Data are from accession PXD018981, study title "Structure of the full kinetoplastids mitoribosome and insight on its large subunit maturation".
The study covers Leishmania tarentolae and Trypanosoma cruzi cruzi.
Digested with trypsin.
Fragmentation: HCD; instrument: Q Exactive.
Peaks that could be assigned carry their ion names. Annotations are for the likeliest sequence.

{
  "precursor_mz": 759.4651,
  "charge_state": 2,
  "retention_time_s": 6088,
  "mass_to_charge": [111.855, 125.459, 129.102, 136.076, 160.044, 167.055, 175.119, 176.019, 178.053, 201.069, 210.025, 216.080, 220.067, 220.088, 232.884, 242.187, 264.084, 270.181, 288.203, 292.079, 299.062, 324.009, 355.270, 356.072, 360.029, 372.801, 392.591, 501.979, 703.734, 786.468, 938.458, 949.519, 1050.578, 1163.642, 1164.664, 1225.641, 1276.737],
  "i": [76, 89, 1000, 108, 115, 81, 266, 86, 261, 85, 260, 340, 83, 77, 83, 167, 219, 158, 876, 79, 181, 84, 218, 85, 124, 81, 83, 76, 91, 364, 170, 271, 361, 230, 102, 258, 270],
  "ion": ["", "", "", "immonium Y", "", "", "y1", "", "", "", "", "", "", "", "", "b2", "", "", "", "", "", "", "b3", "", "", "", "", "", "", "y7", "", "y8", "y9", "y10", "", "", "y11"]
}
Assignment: LKLLTYPMALAKR [very strong]
PTMs: none | Elemental formula: C71H124N18O16S | Error: -0.5 ppm | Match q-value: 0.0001 | Protein match: Uncharacterized protein (LtaPh_1503300, A0A640KHI2) | Neutral mass: 1516.916 Da | Order taken from the database: L1-K2, P7-K12